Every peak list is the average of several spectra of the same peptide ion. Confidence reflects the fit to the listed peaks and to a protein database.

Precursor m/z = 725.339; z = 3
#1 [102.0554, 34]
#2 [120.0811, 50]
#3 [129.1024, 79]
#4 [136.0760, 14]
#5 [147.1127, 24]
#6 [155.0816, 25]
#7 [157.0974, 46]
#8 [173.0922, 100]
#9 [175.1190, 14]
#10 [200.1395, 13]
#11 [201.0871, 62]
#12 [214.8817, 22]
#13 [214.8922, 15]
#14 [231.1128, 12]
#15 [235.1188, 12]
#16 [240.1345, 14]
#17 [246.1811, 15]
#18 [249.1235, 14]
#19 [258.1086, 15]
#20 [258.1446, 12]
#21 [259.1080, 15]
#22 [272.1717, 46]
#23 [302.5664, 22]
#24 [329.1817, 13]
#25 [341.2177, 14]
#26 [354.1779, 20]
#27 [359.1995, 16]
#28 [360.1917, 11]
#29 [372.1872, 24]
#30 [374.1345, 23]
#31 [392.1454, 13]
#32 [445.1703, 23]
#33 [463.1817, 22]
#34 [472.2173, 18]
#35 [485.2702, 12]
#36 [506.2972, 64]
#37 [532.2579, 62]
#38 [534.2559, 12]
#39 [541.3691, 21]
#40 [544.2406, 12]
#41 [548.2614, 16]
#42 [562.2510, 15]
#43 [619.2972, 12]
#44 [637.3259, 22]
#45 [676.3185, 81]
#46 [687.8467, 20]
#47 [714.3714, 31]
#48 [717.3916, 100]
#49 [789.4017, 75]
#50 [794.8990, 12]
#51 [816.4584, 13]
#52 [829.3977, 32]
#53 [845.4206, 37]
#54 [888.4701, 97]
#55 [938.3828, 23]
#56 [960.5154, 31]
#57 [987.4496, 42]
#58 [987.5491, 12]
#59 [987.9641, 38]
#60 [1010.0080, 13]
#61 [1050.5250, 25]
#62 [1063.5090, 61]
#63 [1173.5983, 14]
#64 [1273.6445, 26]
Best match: AEGGTGDAISGFEGSVPNPYVK and a sodium ion in place of a proton (+21.982 Da), position not fixed by the fragments, probable, 90%
Species: Escherichia coli
Identified fragments: 147.1127 = y(1); 246.1811 = y(2); 506.2972 = y(4); 717.3916 = y(6); 359.1995 = y(6)(2+); 816.4584 = y(7); 960.5154 = y(9); 201.0871 = b(2); 258.1086 = b(3); 129.1024 = y(1)-H2O; 173.0922 = a(2); 240.1345 = internal-ISG-H2O; 258.1446 = internal-ISG; 329.1817 = internal-AISG; 360.1917 = internal-PYV; 472.2173 = internal-PNPY; 102.0554 = immonium E; 120.0811 = immonium F; 136.0760 = immonium Y

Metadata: The analysed material came from Escherichia coli. The technique used to fragment the peptides was HCD.